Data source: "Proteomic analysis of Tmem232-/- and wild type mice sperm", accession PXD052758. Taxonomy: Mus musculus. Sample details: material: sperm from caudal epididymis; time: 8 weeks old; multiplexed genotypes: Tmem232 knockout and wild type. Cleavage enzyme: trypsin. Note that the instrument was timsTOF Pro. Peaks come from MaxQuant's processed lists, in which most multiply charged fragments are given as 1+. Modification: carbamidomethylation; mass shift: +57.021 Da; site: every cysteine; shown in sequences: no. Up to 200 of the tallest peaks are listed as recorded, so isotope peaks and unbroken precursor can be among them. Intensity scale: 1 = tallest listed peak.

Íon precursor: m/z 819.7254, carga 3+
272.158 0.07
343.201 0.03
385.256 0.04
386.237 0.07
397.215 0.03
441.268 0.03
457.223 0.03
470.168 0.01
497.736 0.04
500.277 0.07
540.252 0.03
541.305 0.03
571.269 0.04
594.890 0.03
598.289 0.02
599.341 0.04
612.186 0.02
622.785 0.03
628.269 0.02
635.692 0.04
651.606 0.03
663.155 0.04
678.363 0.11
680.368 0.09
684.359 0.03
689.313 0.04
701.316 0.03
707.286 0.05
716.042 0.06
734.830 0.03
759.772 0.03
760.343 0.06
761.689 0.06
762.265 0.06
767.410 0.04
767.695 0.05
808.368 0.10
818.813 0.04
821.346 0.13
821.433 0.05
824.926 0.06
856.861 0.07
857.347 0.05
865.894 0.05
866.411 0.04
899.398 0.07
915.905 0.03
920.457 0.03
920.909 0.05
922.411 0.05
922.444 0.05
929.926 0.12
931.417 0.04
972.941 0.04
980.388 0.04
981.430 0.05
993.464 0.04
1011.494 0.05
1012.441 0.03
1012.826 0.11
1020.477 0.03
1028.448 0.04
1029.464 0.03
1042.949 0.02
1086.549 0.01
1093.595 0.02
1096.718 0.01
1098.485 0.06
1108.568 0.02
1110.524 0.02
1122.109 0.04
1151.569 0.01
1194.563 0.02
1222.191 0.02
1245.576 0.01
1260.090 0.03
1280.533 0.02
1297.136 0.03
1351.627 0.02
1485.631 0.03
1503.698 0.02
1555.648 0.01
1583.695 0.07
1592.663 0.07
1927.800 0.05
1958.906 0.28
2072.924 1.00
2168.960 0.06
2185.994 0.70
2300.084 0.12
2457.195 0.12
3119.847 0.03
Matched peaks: 541.305 y4 | 678.363 y5 | 922.444 y7 | 993.464 y8 | 622.785 y10 2+ | 808.368 y13 2+ | 929.926 y15 2+ | 2072.924 y17 | 2185.994 y18 | 272.158 b3 | 500.277 b5 | 599.341 b6 | 386.237 y3-H2O | 1485.631 y12-NH3 | 920.909 y15-H2O 2+ | 1028.448 y17-NH3 2+ | 2168.960 y18-NH3 | 441.268 int. LIDV | 457.223 int. IDVE
Proposed peptides:
1. SALIDVENIEEHNAEDHHKEK | very high, 99%
Modified residues: none | Formula: C103H161N31O39 | Monoisotopic mass: 2456.1568 Da | Precursor error: -1.0 ppm | Taxon: Mus musculus | Order taken from the database: S1-L3, E7-N8, I9-E11, H12-N13, E15-D16, H18-K21